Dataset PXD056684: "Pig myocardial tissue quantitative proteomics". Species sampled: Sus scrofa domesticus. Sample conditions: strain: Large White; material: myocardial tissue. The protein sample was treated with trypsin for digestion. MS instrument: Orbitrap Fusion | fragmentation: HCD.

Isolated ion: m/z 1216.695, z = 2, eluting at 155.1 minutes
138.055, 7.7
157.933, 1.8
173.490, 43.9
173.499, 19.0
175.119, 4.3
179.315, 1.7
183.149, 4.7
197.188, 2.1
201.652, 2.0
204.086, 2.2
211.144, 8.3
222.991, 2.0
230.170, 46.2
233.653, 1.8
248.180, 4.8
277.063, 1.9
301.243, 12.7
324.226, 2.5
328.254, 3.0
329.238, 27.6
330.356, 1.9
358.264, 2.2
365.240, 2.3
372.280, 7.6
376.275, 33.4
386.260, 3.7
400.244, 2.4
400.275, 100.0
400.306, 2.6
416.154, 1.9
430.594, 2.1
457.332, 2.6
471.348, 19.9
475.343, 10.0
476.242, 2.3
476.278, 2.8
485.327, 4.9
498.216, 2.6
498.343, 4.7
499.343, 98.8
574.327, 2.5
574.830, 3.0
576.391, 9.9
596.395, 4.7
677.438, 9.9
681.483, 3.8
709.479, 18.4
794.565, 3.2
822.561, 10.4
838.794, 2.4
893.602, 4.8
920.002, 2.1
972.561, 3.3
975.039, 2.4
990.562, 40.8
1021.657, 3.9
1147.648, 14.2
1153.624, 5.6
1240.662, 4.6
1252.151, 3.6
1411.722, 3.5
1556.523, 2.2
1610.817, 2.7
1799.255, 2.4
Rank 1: [TMT6plex]-VAVPLIAQGNSYPSETTVK[TMT6plex]
Reliability: 99%
Close rivals: none in contention
Elemental formula: C104[13C]8H184N24[15N]2O33; Monoisotopic mass: 2431.3728 Da; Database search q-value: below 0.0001; Residues the ladder does not order: G9-N10, P13-E15
What each peak is: y1 at 376.275, y2 at 475.343, y3 at 576.391, y4 at 677.438, y7 at 990.562, y8 at 1153.624, y9 at 1240.662, y11 at 1411.722, y13 at 1610.817, b1 at 329.238, b2 at 400.275, b3 at 499.343, b4 at 596.395, b5 at 709.479, b6 at 822.561, b7 at 893.602, b8 at 1021.657, y1-H2O at 358.264, y2-H2O at 457.332, y7-H2O at 972.561, a1 at 301.243, a2 at 372.280, a3 at 471.348, a5 at 681.483, a6 at 794.565, int(PL-CO) at 183.149, int(PL) at 211.144, int(PLI) at 324.226, intact tag at 230.170